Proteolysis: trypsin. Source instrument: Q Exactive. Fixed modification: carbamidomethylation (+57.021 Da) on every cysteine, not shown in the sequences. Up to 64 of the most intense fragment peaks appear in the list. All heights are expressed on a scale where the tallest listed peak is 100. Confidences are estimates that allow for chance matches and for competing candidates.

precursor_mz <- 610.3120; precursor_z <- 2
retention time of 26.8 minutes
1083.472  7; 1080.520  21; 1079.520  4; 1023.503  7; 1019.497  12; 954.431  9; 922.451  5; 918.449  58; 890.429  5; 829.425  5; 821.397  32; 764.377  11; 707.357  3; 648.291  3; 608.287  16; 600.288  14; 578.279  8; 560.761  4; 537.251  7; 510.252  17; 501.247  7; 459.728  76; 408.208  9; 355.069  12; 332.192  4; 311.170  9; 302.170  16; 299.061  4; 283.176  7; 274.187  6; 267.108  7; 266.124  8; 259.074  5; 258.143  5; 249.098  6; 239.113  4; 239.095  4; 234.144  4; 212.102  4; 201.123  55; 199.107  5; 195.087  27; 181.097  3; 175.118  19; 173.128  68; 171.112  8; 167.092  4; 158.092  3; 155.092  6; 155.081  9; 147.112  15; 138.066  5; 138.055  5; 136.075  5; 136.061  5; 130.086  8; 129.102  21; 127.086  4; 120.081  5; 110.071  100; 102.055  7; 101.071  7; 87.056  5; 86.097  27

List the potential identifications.
SITPGGVAESSSK (confidence 99%)

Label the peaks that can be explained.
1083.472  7 none; 1080.520  21 none; 1079.520  4 none; 1023.503  7 none; 1019.497  12 y11; 954.431  9 none; 922.451  5 none; 918.449  58 y10; 890.429  5 none; 829.425  5 none; 821.397  32 y9; 764.377  11 y8; 707.357  3 y7; 648.291  3 none; 608.287  16 y6; 600.288  14 none; 578.279  8 none; 560.761  4 none; 537.251  7 y5; 510.252  17 y11 2+; 501.247  7 y11-H2O 2+; 459.728  76 y10 2+; 408.208  9 y4; 355.069  12 none; 332.192  4 none; 311.170  9 int PGGV; 302.170  16 b3; 299.061  4 none; 283.176  7 none; 274.187  6 none; 267.108  7 none; 266.124  8 none; 259.074  5 none; 258.143  5 none; 249.098  6 none; 239.113  4 none; 239.095  4 none; 234.144  4 y2; 212.102  4 int PGG; 201.123  55 b2; 199.107  5 int TP; 195.087  27 none; 181.097  3 int TP-H2O; 175.118  19 none; 173.128  68 a2; 171.112  8 int VA; 167.092  4 none; 158.092  3 none; 155.092  6 none; 155.081  9 int PG; 147.112  15 y1; 138.066  5 none; 138.055  5 none; 136.075  5 none; 136.061  5 none; 130.086  8 y1-NH3; 129.102  21 y1-H2O; 127.086  4 int PG-CO; 120.081  5 none; 110.071  100 none; 102.055  7 immonium E; 101.071  7 none; 87.056  5 none; 86.097  27 immonium L/I

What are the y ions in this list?
y1, y2, y4, y5, y6, y7, y8, y9, y10 and y11.